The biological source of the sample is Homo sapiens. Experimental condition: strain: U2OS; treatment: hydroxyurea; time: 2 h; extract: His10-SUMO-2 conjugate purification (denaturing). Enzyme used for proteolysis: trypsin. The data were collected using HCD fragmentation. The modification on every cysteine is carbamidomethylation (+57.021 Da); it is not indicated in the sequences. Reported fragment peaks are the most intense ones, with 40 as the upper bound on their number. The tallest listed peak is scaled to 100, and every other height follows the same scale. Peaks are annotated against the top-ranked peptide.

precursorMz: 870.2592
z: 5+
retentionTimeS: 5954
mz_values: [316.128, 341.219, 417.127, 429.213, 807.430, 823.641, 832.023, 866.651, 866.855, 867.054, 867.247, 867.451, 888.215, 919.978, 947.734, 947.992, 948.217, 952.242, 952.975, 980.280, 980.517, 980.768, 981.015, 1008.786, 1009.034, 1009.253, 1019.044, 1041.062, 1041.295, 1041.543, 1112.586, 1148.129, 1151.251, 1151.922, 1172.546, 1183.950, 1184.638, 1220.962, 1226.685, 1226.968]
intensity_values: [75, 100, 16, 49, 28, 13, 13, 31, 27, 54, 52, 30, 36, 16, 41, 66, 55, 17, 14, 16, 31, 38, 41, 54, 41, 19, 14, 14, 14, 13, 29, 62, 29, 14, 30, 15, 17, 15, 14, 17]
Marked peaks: 1148.13 -> y18++, 316.13 -> b2, 429.21 -> b3, 952.98 -> b16-H2O++, 866.65 -> precursor-NH3^5, 866.86 -> precursor-NH3^5 13C, 867.05 -> precursor-NH3^5 13C2, 867.25 -> precursor-NH3^5 13C3
Possible peptides:
1. WELLQQVDTSTRTHNLEPYFESFINNLRRRVDQLK as its M+1 isotope 0.55
2. anything else 0.45